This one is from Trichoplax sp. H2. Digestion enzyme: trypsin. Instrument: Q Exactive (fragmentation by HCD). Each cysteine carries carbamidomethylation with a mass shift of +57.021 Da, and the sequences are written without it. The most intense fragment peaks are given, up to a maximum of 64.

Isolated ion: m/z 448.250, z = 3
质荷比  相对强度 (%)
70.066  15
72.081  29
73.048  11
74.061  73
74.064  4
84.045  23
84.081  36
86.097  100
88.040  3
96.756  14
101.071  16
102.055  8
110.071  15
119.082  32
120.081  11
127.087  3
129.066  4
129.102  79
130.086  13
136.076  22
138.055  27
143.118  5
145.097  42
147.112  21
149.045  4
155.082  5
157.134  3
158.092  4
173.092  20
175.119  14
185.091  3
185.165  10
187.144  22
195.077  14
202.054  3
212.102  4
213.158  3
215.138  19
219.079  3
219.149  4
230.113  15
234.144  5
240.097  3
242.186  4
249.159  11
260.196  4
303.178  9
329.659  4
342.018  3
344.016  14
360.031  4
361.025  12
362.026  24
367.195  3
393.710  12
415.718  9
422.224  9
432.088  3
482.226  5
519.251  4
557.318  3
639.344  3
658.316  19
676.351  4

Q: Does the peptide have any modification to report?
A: Negative.

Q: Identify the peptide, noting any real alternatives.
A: TQTIIKPEEQR, 95%

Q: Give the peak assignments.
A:
175.12,y1
303.18,y2
658.32,y5
329.66,y5++
393.71,y6++
230.11,b2
158.09,y1-NH3
212.10,b2-H2O
74.06,a1
70.07,Imm-P
84.05,Imm-E-H2O
84.08,Imm-K-NH3
86.10,Imm-L/I
101.07,Imm-Q
102.06,Imm-E

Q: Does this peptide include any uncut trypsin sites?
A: Zero.